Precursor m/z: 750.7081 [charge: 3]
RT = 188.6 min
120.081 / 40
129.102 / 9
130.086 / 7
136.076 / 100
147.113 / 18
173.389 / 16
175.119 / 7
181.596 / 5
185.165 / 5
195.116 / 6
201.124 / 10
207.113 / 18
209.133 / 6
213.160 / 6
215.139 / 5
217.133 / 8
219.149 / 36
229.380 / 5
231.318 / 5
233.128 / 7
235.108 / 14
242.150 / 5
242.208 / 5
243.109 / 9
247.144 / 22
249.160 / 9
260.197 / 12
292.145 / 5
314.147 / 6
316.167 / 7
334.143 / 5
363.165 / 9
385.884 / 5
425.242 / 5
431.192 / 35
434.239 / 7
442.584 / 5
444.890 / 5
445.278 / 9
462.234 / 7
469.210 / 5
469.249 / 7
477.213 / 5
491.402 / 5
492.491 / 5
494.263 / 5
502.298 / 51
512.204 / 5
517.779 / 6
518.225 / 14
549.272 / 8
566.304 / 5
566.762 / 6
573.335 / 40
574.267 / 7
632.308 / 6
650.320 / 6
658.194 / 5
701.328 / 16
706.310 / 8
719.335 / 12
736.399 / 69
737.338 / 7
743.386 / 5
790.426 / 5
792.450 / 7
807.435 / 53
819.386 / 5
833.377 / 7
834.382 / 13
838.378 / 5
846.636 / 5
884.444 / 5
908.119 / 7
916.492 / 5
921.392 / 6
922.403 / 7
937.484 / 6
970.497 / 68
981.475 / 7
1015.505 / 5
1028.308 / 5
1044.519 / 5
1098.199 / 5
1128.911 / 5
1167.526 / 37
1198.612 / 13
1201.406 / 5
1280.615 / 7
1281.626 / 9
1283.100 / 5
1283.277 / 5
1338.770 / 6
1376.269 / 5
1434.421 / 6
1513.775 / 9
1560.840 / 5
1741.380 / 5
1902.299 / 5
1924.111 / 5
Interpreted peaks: none
Leading candidate: unidentified

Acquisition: Sample conditions: organism: human gut microbiota; material: fecal microbes (stool). The sample was digested using trypsin. The mass spectrometer used was Orbitrap Fusion, with HCD as the fragmentation method.